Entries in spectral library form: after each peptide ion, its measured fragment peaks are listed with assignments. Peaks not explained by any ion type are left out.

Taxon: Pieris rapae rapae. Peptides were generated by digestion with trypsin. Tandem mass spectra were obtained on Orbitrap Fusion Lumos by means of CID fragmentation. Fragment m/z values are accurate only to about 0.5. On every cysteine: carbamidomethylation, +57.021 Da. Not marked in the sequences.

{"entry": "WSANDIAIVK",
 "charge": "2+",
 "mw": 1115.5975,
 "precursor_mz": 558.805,
 "mz_array": [228.16,246.09,274.08,327.13,345.08,359.17,430.25,442.09,543.37,544.27,549.49,574.19,658.33,670.24,772.29,773.25,843.39,844.39,854.31,855.32,871.36,930.44,953.48,954.40,970.41],
 "intensity_array": [128,541,344,148,105,309,537,91,208,72,385,64,121,159,362,129,1000,560,265,87,119,296,163,94,87],
 "ion": ["y2-H2O","y2 or a2","b2","b3-H2O","b3","y3","y4","b4-NH3","y5","y5 isotope","p-H2O^2","b5","y6","b6-NH3","y7","y7 isotope","y8","y8 isotope","b8-NH3","b8-NH3 isotope","b8","y9","b9-NH3","b9-NH3 isotope","b9"]}
Assignment confidence: firm